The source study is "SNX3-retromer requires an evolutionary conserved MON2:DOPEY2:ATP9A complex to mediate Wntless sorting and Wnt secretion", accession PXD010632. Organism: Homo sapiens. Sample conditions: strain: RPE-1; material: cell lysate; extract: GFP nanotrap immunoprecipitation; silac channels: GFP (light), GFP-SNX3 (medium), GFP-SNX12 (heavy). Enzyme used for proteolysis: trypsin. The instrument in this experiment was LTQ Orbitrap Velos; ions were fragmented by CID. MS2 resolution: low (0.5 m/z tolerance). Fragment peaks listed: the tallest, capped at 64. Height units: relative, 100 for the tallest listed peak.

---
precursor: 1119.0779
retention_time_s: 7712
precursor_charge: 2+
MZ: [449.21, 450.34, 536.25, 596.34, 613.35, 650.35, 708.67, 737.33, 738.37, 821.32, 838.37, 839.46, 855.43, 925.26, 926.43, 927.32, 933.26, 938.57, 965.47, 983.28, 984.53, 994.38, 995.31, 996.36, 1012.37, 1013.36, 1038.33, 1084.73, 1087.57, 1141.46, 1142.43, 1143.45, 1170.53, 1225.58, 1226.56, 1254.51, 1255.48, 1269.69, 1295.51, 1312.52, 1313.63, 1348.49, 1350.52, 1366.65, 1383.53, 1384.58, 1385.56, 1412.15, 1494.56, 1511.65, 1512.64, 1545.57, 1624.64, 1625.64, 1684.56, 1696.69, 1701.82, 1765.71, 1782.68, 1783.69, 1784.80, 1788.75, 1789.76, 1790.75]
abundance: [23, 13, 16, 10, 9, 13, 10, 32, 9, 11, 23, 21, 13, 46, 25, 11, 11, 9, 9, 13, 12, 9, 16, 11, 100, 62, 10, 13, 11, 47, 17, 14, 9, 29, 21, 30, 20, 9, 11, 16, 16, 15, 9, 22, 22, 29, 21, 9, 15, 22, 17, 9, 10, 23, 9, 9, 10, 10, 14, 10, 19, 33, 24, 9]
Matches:
  ELLVSALQELESSTSNSPSNK(+4.03), 0.99
Molecular formula: C93H153[2H]4N25O38; Precursor error: +1.8 ppm; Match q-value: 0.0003; Source protein: Conserved oligomeric Golgi complex subunit 1 (COG1, Q8WTW3); Observed mass: 2236.141 Da
Assigned peaks:
y4: 449.21
y5: 536.25
b6: 613.35
y6: 650.35
y7: 737.33
y7 iso1: 738.37
y8-NH3: 821.32
y8: 838.37
y9: 925.26
y9 iso1: 926.43
b9-H2O: 965.47
y10-H2O: 994.38
y10: 1012.37
y10 iso1: 1013.36
y11: 1141.46
y11 iso1: 1142.43
b11: 1225.58
b11 iso1: 1226.56
y12: 1254.51
y12 iso1: 1255.48
b12-NH3: 1295.51
b12: 1312.52
b12 iso1: 1313.63
y13: 1383.53
y14-NH3: 1494.56
y14: 1511.65
y14 iso1: 1512.64
y15: 1624.64
b16: 1701.82
y17-NH3: 1765.71
y17: 1782.68
y17 iso1: 1783.69
b17: 1788.75
b17 iso1: 1789.76